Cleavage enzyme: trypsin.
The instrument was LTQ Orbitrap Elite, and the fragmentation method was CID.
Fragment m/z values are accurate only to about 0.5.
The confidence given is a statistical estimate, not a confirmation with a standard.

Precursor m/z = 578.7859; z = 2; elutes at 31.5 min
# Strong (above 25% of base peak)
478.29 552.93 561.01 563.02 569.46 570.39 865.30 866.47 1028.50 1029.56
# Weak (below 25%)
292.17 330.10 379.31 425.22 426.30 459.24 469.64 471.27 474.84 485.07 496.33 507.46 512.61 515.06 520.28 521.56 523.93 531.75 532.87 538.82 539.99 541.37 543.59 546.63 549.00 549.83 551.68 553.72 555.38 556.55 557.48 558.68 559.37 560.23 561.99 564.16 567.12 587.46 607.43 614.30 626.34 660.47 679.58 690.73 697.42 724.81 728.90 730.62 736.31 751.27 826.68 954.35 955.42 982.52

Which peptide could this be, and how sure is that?
KYEEEVGFR
Estimated probability: 99%

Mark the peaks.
[(1028.50, "y8"), (865.30, "y7"), (569.46, "precursor-H2O++"), (1029.56, "y8 isotope"), (478.29, "y4"), (866.47, "y7 isotope"), (607.43, "y5"), (736.31, "y6"), (379.31, "y3"), (982.52, "b8"), (515.06, "y8++"), (292.17, "b2")]

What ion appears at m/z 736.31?
Peak at m/z 736.31, assigned y6: the last 6 residues (EEVGFR), charge 1+.

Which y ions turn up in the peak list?
y3, y4, y5, y6, y7 and y8.

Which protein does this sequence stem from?
IF rod domain-containing protein (A0A8C0P1P7), residues 249 to 257; the same sequence is also encoded elsewhere (other genes: 1).

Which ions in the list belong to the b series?
b2 and b8.